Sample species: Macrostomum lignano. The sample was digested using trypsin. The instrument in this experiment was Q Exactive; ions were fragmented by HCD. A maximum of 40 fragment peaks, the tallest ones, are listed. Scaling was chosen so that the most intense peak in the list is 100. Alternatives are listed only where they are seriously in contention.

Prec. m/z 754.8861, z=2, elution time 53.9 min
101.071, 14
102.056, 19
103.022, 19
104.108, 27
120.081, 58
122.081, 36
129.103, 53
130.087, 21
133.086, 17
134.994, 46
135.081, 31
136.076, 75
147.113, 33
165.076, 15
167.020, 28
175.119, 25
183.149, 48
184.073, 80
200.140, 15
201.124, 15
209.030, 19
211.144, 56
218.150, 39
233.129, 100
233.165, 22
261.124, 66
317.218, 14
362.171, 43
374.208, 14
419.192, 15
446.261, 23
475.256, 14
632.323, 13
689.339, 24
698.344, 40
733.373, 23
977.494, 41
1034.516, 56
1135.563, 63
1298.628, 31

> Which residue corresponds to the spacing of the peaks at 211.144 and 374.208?
Between the peaks lies a gap of 163.064, matching tyrosine (Y), for which the residue mass is 163.063.

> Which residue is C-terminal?
K, lysine.

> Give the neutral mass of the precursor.
1507.758 Da, where the mass equals 2 times (m/z − 1.00728).

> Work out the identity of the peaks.
147.113: y1, 218.150: y2, 317.218: y3, 446.261: y4, 632.323: y6, 733.373: y7, 977.494: y9, 1034.516: y10, 1135.563: y11, 1298.628: y12, 698.344: y13²⁺, 211.144: b2, 374.208: b3, 475.256: b4, 129.103: y1-H2O, 130.087: y1-NH3, 200.140: y2-H2O, 201.124: y2-NH3, 689.339: y13-H2O²⁺, 183.149: a2, 233.129: internal PY-CO, 261.124: internal PY, 362.171: internal PYT, 419.192: internal PYTG, 102.056: immonium E, 120.081: immonium F, 136.076: immonium Y

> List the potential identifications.
- IPYTGPFTADEVAK (confident)

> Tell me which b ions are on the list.
b2, b3 and b4.

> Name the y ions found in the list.
y1, y2, y3, y4, y6, y7, y9, y10, y11, y12 and y13.